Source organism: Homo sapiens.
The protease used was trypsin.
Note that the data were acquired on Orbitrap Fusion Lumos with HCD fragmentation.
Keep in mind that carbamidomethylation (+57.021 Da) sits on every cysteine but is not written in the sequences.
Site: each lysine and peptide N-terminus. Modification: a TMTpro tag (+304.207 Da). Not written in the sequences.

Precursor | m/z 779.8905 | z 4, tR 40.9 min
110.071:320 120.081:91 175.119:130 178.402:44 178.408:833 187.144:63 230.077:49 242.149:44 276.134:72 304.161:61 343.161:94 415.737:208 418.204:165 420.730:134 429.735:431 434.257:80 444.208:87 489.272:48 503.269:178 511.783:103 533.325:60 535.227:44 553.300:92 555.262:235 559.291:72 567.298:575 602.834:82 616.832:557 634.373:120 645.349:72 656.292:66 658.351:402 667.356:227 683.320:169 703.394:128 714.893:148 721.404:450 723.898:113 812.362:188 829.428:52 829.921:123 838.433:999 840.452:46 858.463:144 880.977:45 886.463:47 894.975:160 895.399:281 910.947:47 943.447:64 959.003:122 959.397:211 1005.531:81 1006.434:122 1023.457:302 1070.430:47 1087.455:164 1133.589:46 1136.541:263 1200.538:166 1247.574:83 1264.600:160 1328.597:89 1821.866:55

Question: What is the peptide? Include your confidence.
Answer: {"EVTSHFQVTLNDIQLQM[+15.9949]EQHNER": 0.99}

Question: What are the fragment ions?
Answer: b12^2 = 838.433, b7^2 = 567.298, b8^2 = 616.832, b4 = 721.404, b5^2 = 429.735, b9-H2O^2 = 658.351, immonium H = 110.071, y8-CH4SO = 1023.457, y7-CH4SO = 895.399, y9-CH4SO = 1136.541, y4 = 555.262, b9^2 = 667.356, y7 = 959.397, y6 = 812.362, b6^2 = 503.269, y5 = 683.320, y9 = 1200.538, y3 = 418.204, y8 = 1087.455, b13^2 = 894.975, y10-CH4SO = 1264.600, b10-H2O^2 = 714.893, b5 = 858.463, b5-H2O^2 = 420.730, y1 = 175.119, b4-H2O = 703.394, b12-NH3^2 = 829.921, b14^2 = 959.003, b3 = 634.373, b10^2 = 723.898, int(LND) = 343.161, immonium F = 120.081, y10 = 1328.597, int(TLND) = 444.208, b6 = 1005.531, b1 = 434.257, int(FQ) = 276.134, y10-NH3^2 = 656.292, y2 = 304.161, b2 = 533.325, b12-H2O^2 = 829.428, int(ND) = 230.077, b13-NH3^2 = 886.463, y8-NH3 = 1070.430, b5-H2O = 840.452, b7 = 1133.589, y8-H2O^2 = 535.227, int(IQ) = 242.149

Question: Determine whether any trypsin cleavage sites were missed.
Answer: Zero.

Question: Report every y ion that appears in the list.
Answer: y1, y2, y3, y4, y5, y6, y7, y8, y9 and y10.